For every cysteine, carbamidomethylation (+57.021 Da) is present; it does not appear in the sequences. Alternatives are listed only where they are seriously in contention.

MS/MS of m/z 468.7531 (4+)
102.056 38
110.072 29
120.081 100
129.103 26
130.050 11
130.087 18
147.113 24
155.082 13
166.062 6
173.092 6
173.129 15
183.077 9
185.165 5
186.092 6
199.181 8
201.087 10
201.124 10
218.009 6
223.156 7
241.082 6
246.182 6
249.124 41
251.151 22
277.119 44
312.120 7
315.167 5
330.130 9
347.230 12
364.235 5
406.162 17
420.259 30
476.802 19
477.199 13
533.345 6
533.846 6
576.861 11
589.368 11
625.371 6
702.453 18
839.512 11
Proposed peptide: FEEAENSLLHLK[GG]TVK
Assignment confidence: 0.99
Other possibilities: nothing close
PTMs: a diglycine remnant of ubiquitin on K12
Calculated monoisotopic mass: 1870.9789 Da
Cleavages seen: 12 of 14
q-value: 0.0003
Protein match: Serum paraoxonase/arylesterase 2 (PON2, Q15165)
Assigned peaks:
| m/z | ion |
|---|---|
| 147.113 | y1 |
| 246.182 | y2 |
| 347.230 | y3 |
| 589.368 | y4 |
| 702.453 | y5 |
| 839.512 | y6 |
| 420.259 | y6^2+ |
| 476.802 | y7^2+ |
| 533.345 | y8^2+ |
| 576.861 | y9^2+ |
| 277.119 | b2 |
| 406.162 | b3 |
| 477.199 | b4 |
| 129.103 | y1-H2O |
| 130.087 | y1-NH3 |
| 625.371 | y10-NH3^2+ |
| 249.124 | a2 |
| 173.092 | int EA-CO |
| 173.129 | int SL-CO |
| 183.077 | int EA-H2O |
| 201.087 | int EA |
| 201.124 | int SL |
| 223.156 | int LH-CO |
| 251.151 | int LH |
| 312.120 | int EEA-H2O |
| 315.167 | int NSL |
| 330.130 | int EEA |
| 364.235 | int LLH |
| 102.056 | imm E |
| 110.072 | imm H |
| 120.081 | imm F |
| 533.846 | y8^2+ isotope |

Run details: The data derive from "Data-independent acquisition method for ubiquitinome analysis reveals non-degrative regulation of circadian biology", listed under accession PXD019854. The sample under study is from Homo sapiens. Conditions of this sample: strain: U2OS; material: cells; treatment: MG132 (proteasome inhibitor); dose: 10 µM; time: 4 h; medium: DMEM with 10% fetal bovine serum; extract: diGly (K-ε-GG) antibody enrichment; fraction: pool P2. The proteins were cleaved with trypsin. Mass spectrometer Q Exactive, fragmentation HCD.